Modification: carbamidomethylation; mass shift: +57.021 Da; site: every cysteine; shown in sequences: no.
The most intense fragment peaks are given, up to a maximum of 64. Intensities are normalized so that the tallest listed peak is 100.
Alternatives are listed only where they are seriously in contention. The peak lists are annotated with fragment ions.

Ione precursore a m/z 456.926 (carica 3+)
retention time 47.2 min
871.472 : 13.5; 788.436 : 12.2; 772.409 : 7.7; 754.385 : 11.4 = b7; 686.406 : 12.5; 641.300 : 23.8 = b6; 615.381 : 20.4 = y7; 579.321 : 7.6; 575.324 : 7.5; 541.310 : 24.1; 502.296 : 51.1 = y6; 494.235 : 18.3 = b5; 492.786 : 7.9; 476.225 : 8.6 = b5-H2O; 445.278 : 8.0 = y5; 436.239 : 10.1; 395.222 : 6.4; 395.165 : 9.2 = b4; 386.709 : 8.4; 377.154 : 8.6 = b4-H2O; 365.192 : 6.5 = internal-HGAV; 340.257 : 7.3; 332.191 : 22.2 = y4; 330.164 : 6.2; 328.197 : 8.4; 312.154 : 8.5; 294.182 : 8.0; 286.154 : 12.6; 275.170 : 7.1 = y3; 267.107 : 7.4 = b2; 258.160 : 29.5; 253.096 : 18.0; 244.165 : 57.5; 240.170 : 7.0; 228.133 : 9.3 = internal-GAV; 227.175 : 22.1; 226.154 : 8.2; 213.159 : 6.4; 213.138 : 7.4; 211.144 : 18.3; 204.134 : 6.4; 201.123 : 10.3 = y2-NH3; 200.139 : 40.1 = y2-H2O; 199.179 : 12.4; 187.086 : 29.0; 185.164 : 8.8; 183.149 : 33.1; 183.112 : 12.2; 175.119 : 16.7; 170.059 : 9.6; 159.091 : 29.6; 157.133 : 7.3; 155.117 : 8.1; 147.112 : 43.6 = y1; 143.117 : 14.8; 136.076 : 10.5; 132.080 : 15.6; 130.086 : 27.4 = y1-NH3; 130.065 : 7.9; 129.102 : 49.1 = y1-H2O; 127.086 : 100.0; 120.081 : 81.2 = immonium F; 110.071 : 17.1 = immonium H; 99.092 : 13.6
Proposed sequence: EHGAVFLIGIGGAK
Assignment confidence: firm, 99%
Share of listed intensity explained: 41% | Bond coverage: 10 of 13 | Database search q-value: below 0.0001 | Taxon: Phaeodactylum tricornutum | Observed mass: 1367.756 Da

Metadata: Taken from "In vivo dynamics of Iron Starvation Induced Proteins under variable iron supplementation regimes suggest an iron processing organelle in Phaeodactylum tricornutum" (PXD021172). The sample originates from Phaeodactylum tricornutum. Sample conditions: material: cells. The protease used was trypsin. Mass spectrometer: Q Exactive Plus.